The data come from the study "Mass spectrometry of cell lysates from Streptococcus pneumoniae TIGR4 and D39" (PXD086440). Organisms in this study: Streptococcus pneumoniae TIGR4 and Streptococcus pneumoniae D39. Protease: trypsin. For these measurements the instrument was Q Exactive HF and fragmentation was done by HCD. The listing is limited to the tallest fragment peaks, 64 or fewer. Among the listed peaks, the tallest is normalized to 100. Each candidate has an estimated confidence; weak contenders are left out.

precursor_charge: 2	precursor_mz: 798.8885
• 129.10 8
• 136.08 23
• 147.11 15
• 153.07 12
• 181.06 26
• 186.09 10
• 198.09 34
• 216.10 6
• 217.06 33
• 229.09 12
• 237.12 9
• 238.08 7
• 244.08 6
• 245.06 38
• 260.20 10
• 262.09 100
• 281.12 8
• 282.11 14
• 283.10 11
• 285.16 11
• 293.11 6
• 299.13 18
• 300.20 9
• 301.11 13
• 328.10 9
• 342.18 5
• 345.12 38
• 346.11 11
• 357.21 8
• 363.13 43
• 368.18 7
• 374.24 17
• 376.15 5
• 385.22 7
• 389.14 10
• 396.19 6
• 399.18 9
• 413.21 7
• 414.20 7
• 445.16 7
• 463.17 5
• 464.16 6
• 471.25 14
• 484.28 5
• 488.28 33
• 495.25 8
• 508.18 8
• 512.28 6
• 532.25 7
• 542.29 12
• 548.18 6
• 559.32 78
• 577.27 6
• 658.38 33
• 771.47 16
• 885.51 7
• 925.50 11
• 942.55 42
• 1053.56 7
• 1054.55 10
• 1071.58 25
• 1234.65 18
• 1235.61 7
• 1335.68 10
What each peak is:
- 129.10: y_1-18
- 136.08: imm. Y
- 147.11: y_1
- 186.09: int. AN
- 198.09: b_2-64
- 216.10: int. NT
- 229.09: int. NN
- 244.08: b_2-18
- 245.06: b_2-17
- 260.20: y_2
- 262.09: b_2
- 293.11: int. YE
- 299.13: b_3-64
- 342.18: int. NNI
- 345.12: b_3-18
- 346.11: b_3-17
- 357.21: y_3-17
- 363.13: b_3
- 374.24: y_3
- 413.21: int. ANNI
- 471.25: y_4-17
- 488.28: y_4
- 508.18: b_4-18
- 542.29: y_5-17
- 559.32: y_5
- 658.38: y_6
- 771.47: y_7
- 885.51: y_8
- 925.50: y_9-17
- 942.55: y_9
- 1053.56: y_10-18
- 1054.55: y_10-17
- 1071.58: y_10
- 1234.65: y_11
- 1335.68: y_12
What it could be:
  M[Oxidation]NTYEGNLVANNIK [0.99]
Mods: oxidation on M1 | Molecular formula: C67H109N19O24S | Calculated monoisotopic mass: 1595.7614 Da | Matched intensity: 73% | Cleavages seen: 12 of 13 | Source protein: 6,7-dimethyl-8-ribityllumazine synthase (ribH, Q04MR3) | Residues: 1-14 | Taxon: Streptococcus pneumoniae